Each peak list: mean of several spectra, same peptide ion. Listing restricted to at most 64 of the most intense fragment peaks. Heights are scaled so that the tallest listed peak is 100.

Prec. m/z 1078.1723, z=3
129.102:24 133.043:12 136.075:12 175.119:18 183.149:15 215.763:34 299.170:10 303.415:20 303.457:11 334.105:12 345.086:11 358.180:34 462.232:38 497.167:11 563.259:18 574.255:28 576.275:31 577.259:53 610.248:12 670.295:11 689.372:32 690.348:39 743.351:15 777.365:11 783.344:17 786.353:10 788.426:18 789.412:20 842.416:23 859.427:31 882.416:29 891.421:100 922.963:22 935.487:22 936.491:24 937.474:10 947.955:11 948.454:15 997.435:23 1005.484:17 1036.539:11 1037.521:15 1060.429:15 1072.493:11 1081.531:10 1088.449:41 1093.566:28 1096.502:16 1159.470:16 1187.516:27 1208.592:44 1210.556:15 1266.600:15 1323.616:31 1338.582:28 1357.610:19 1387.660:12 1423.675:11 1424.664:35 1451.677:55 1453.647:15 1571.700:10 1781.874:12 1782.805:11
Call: DIKEQEVYM(+15.99)GEIPLM(+15.99)TDN(+0.98)GTFVINGTER
Reliability: 0.65
Other contenders: DIKEQEVYM(+15.99)GEIPLM(+15.99)TDNGTFVIN(+0.98)GTER, probability 0.35
The site of the modification is ambiguous.
Taxon: Escherichia coli
Assignments, assuming the first:
136.075 → Y immonium
175.119 → y1
334.105 → int M(+15.99)GE
358.180 → int PLM(+15.99)
462.232 → y4
497.167 → int YM(+15.99)GE
574.255 → int PLM(+15.99)TD
576.275 → y5
743.351 → b6
786.353 → y14^2+
788.426 → y7
842.416 → b7
859.427 → y16-CH4SO^2+
882.416 → y16-H2O^2+
891.421 → y16^2+
935.487 → y8
936.491 → y8 isotope
947.955 → y17^2+
948.454 → y17^2+ isotope
1005.484 → b8
1036.539 → y9
1072.493 → prec-NH3^3+
1093.566 → y10
1187.516 → y21-NH3^2+
1208.592 → y11
1323.616 → y12
1338.582 → b11
1387.660 → b12-CH4SO
1423.675 → a12
1424.664 → y13
1451.677 → b12
1571.700 → y14

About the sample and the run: Species: Escherichia coli. MS/MS fragmentation: HCD.